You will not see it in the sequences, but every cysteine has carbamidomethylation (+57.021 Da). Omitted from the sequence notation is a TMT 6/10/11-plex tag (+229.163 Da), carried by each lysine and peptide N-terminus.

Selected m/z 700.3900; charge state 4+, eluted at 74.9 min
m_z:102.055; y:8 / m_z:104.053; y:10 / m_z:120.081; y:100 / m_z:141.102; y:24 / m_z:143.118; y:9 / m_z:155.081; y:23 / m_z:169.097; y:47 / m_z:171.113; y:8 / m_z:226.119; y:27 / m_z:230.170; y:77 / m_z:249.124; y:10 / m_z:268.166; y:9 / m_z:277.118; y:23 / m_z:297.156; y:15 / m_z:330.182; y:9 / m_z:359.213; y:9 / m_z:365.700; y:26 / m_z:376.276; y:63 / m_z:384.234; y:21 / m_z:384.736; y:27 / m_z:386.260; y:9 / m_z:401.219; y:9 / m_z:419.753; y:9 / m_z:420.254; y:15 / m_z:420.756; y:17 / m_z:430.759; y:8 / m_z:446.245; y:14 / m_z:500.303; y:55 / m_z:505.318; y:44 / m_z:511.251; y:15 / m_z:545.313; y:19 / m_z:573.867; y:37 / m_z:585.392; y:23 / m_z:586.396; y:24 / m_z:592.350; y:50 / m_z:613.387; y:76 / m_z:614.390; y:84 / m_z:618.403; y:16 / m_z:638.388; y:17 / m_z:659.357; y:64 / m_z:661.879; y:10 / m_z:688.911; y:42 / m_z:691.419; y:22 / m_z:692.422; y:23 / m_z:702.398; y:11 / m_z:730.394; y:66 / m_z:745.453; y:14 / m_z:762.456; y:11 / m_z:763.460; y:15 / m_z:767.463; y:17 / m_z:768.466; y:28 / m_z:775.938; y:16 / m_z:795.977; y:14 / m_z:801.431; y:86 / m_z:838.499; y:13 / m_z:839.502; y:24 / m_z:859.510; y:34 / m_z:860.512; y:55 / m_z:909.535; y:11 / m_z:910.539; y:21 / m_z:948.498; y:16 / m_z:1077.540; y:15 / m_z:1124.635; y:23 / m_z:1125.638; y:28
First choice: ESVNAAFEMTLTEGNKLEK (confidence 99%)
Elemental formula: C114[13C]12H207N26[15N]3O39S | Mass error: +6.0 ppm | Matched intensity: 43% | From protein: Enoyl-CoA hydratase, mitochondrial (Echs1, Q8BH95) | Residues: 242-260 | Precursor neutral mass: 2797.531 Da | Order not shown by the fragments: G14-K16
Peak assignments: 376.276 = y1, 505.318 = y2, 618.403 = y3, 573.867 = y6²⁺, 638.388 = y7²⁺, 688.911 = y8²⁺, 745.453 = y9²⁺, 795.977 = y10²⁺, 359.213 = b1, 446.245 = b2, 545.313 = b3, 659.357 = b4, 730.394 = b5, 801.431 = b6, 948.498 = b7, 1077.540 = b8, 702.398 = a5, 585.392 = int NKL, 102.055 = immonium E, 104.053 = immonium M, 120.081 = immonium F, 230.170 = tag ion

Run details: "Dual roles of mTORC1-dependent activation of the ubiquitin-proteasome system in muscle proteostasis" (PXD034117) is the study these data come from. Biological source: Mus musculus. Sample details: material: skeletal muscle. The digesting enzyme was trypsin. Measured on Q Exactive HF.